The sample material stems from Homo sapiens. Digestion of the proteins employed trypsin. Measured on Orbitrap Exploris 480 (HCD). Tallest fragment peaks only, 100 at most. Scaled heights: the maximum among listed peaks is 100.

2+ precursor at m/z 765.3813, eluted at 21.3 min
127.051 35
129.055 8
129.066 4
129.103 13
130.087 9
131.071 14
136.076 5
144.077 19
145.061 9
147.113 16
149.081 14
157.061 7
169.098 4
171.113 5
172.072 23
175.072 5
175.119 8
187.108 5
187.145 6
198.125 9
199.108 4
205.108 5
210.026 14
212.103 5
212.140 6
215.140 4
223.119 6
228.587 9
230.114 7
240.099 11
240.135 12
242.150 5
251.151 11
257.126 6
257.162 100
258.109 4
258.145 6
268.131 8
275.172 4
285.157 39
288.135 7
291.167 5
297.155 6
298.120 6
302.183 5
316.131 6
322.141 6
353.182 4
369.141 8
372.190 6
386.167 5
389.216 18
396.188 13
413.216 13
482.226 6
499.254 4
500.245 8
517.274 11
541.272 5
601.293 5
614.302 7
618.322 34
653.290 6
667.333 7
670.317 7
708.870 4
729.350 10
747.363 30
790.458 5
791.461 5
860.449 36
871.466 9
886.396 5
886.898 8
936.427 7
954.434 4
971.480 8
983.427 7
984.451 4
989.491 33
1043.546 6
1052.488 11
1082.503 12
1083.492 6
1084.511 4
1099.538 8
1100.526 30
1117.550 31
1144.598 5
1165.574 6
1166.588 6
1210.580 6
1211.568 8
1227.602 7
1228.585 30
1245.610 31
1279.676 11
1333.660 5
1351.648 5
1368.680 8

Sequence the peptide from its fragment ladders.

Precursor m/z 765.3813 at 2+ works out to 1528.748 Da neutral mass.

y-ion ladder, read starting at the C-terminus, from H2O plus a proton (19.018):
y1 147.113: +128.095 = K
y2 275.172: +128.059 = Q
y3 389.216: +114.044 = N
y4 517.274: +128.058 = Q
y5 618.322: +101.048 = T
y6 747.363: +129.041 = E
y7 860.449: +113.086 = L/I
y8 989.491: +129.042 = E
y9 1117.550: +128.059 = Q
y10 1245.610: +128.060 = Q
MH+ exceeds the last y ion by 284.15, corresponding to possibly F + H, or Q + R (order not shown)

Stepping through the b ions from the N-terminus, beginning from a proton (1.007):
b1 172.072: +171.065 = N with the terminal +57.02
b2 285.157: +113.085 = L/I
b3 413.216: +128.059 = Q
b4 541.272: +128.056 = Q
b5 670.317: +129.045 = E

The matched peptide reads (cam)-NLQQELETQNQK and has a calculated mass of 1528.748 Da. Caveat: nothing in these steps tells L from I.

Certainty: 0.85
Peak labels:
ion	m/z
y(1)-H2O	129.103
y(1)-NH3	130.087
a(1)	144.077
y(1)	147.113
b(1)	172.072
internal-TQ-H2O	212.103
internal-TQ	230.114
internal-QE-H2O	240.099
internal-LQ	242.150
internal-QQ	257.126
a(2)	257.162
internal-QE	258.109
y(2)-NH3	258.145
b(2)-NH3	268.131
y(2)	275.172
b(2)	285.157
y(3)-NH3	372.190
internal-QQE	386.167
y(3)	389.216
b(3)-NH3	396.188
b(3)	413.216
internal-LQQE	499.254
y(4)-NH3	500.245
y(4)	517.274
b(4)	541.272
y(5)-NH3	601.293
y(10)-H2O²⁺	614.302
y(5)	618.322
b(5)-NH3	653.290
b(5)	670.317
y(6)-H2O	729.350
y(6)	747.363
y(7)	860.449
y(8)-H2O	971.480
y(8)	989.491
y(9)-H2O	1099.538
y(9)-NH3	1100.526
y(9)	1117.550
y(10)-H2O	1227.602
y(10)-NH3	1228.585
y(10)	1245.610